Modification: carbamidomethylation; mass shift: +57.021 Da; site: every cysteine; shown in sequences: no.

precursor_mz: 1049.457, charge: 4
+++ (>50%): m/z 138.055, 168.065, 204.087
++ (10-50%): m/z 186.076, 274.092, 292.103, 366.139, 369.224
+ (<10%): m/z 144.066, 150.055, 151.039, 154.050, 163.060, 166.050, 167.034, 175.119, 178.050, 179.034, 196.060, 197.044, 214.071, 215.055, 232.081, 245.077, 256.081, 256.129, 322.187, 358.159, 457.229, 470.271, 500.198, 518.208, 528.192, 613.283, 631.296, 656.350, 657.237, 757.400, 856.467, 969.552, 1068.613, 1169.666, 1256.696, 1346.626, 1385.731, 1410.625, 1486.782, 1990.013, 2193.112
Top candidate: FIN(+2204.77)ETESTVIVTWTPPR - good
Matched intensity: 86%
Backbone bonds with an ion: 12 of 16
Neutral mass: 4193.799 Da
Residues the ladder does not order: F1-E4
Fragment matches: 138.055 oxonium HexNAc fragment, 144.066 oxonium HexNAc fragment, 168.065 oxonium HexNAc-2H2O, 175.119 y1, 186.076 oxonium HexNAc-H2O, 204.087 oxonium HexNAc, 274.092 oxonium NeuAc-H2O, 292.103 oxonium NeuAc, 366.139 oxonium HexHexNAc, 369.224 y3, 470.271 y4, 528.192 oxonium Hex2HexNAc, 656.350 y5, 657.237 oxonium HexHexNAcNeuAc, 757.400 y6, 856.467 y7, 969.552 y8, 1068.613 y9, 1169.666 y10, 1256.696 y11, 1385.731 y12, 1486.782 y13, 1990.013 Y0, 2193.112 Y1

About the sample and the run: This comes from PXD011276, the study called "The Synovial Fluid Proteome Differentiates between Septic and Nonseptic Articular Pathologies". Sample organism: Equus caballus. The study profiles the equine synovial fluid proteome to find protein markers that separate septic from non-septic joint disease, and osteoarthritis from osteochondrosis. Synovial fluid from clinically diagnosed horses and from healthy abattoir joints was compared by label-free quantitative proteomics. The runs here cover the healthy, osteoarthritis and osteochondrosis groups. The sample: material: synovial fluid; health: osteochondrosis; extract: ProteoMiner low-abundance protein enrichment, on-bead tryptic digest. Cleaved with trypsin. Spectra from Q Exactive.